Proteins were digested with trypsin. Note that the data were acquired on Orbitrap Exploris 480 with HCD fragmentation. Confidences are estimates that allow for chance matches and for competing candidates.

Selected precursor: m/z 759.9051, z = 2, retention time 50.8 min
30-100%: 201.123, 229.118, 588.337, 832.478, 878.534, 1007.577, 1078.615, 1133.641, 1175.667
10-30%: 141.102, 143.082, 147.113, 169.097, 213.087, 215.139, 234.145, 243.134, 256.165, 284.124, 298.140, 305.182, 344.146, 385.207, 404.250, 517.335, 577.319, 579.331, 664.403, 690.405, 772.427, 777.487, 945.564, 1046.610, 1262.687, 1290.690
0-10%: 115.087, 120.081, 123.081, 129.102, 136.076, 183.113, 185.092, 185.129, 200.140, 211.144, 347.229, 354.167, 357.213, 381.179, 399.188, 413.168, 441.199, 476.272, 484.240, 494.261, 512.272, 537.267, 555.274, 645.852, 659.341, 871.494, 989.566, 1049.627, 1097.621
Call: DLDPAETLFIVASK [99%]
Mods: none
Formula: C69H111N15O23
Calculated mass: 1517.7977 Da
Precursor error: -1.4 ppm
Backbone bonds with an ion: 12 of 13
Precursor neutral mass: 1517.796 Da
Assignments:
147.113: y1
234.145: y2
305.182: y3
404.250: y4
517.335: y5
664.403: y6
777.487: y7
878.534: y8
1007.577: y9
1078.615: y10
1175.667: y11
588.337: y11(2+)
1290.690: y12
645.852: y12(2+)
229.118: b2
344.146: b3
441.199: b4
129.102: y1-H2O
989.566: y9-H2O
579.331: y11-H2O(2+)
201.123: a2
141.102: int(PA-CO)
169.097: int(PA)
185.092: int(DP-CO)
213.087: int(DP)
215.139: int(TL)
284.124: int(DPA)
298.140: int(PAE)
399.188: int(PAET)
413.168: int(DPAE)
512.272: int(PAETL)
659.341: int(PAETLF)
120.081: Imm-F
Probably mixed in: AALESTLAAITESLK, charge 2, m/z 759.43; its peaks: b2 143.082, b3 256.165, y3 347.229, b4 385.207, y4 476.272, y5 577.319, y6 690.405, y8 832.478, y9 945.564, y10 1046.610, y11 1133.641, y12 1262.687